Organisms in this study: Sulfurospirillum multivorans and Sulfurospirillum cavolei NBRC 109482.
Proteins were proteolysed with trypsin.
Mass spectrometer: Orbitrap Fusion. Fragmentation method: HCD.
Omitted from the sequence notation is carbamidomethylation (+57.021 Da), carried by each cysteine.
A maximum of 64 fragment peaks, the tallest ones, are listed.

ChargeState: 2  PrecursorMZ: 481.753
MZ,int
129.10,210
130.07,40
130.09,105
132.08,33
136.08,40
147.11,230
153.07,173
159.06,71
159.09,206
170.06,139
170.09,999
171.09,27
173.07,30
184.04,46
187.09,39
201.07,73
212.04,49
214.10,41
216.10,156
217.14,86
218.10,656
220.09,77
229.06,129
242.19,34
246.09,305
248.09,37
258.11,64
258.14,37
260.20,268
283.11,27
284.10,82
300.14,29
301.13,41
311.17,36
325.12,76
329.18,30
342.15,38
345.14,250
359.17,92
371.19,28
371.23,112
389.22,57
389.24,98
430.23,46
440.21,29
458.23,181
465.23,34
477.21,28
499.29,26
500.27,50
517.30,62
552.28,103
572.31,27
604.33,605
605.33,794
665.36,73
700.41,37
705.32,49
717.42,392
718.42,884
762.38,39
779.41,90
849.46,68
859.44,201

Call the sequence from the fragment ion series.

Precursor (2+) at m/z 481.753: neutral mass 961.491 Da.

y ions read from the C-terminal end; the starting point is water plus a proton (19.018):
y1 147.11: +128.09 = K
y2 260.20: +113.09 = L/I
y3 389.24: +129.04 = E
y4 517.30: +128.06 = Q
y5 604.33: +87.03 = S
y6 717.42: +113.09 = L/I
Last y -> MH+ (whole peptide): 245.08 = a gap that fits M + N (order open)

b ladder as read from the N-terminus, with a proton (1.007) as the base:
b2 246.09: +245.08 = a gap that fits M + N (order open)
b3 359.17: +113.08 = L/I

Reading, N- to C-terminus: [245.08]LSQELK (unresolved stretches are given as masses). Read L as L or I.

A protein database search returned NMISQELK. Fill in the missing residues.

NM weighs 245.083, for the gap of 245.08.
Total: 961.490 Da calculated, 961.491 Da from the precursor.

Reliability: very high
Assignments: y1-H2O at 129.10 | y1-NH3 at 130.09 | y1 at 147.11 | a2 at 218.10 | b2-NH3 at 229.06 | y2-H2O at 242.19 | b2 at 246.09 | y2 at 260.20 | int ISQ-H2O at 311.17 | int ISQ at 329.18 | b3-NH3 at 342.15 | int SQE at 345.14 | b3 at 359.17 | int QEL at 371.19 | y3-H2O at 371.23 | y3 at 389.24 | int ISQE at 458.23 | y4-H2O at 499.29 | y4-NH3 at 500.27 | y4 at 517.30 | y5 at 604.33 | y6 at 717.42